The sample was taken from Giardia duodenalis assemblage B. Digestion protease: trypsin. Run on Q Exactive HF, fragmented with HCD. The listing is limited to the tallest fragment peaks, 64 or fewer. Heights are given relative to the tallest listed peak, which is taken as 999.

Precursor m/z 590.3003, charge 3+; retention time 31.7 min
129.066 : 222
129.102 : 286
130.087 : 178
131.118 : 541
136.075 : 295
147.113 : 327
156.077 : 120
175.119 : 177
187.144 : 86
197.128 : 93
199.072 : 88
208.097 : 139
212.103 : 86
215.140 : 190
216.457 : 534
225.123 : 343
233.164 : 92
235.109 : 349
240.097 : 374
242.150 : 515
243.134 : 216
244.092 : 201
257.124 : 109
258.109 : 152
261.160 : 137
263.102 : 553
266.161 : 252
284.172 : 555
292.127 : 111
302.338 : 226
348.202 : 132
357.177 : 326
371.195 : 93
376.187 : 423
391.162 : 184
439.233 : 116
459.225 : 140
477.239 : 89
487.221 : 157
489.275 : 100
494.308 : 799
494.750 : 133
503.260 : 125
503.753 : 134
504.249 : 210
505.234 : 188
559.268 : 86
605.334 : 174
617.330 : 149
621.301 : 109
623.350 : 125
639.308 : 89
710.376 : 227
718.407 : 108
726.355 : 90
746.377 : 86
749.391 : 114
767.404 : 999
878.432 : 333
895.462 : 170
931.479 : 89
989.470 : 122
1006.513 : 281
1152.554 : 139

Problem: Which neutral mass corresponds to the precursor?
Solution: 1767.879 Da, the result of (m/z minus 1.00728) times 3.

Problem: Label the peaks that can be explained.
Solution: y1-H2O at 129.10 | y1-NH3 at 130.09 | y1 at 147.11 | internal-LE-CO at 215.14 | b2-NH3 at 225.12 | internal-FL-CO at 233.16 | internal-DF-CO at 235.11 | internal-EQ-H2O at 240.10 | b2 at 242.15 | internal-LE at 243.13 | internal-QD at 244.09 | internal-QQ at 257.12 | internal-EQ at 258.11 | internal-FL at 261.16 | internal-DF at 263.10 | y2-H2O at 266.16 | y2 at 284.17 | internal-PIH at 348.20 | b3 at 357.18 | internal-LEQ at 371.20 | internal-DFL at 376.19 | internal-QDF at 391.16 | y8-H2O 2+ at 439.23 | b4-NH3 at 487.22 | y4 at 494.31 | y9-H2O 2+ at 503.26 | y9-NH3 2+ at 503.75 | b4 at 504.25 | y5-H2O at 605.33 | b5 at 617.33 | y5 at 623.35 | y6 at 710.38 | b6 at 746.38 | y7-H2O at 749.39 | y7 at 767.40 | y8-NH3 at 878.43 | y8 at 895.46 | y10 at 1152.55

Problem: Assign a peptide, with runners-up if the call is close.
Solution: LQDFLEQQGSEPIHK, 99%

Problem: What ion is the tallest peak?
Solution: m/z 767.404 is labelled y7, which refers to the last 7 residues (GSEPIHK), charge 1+.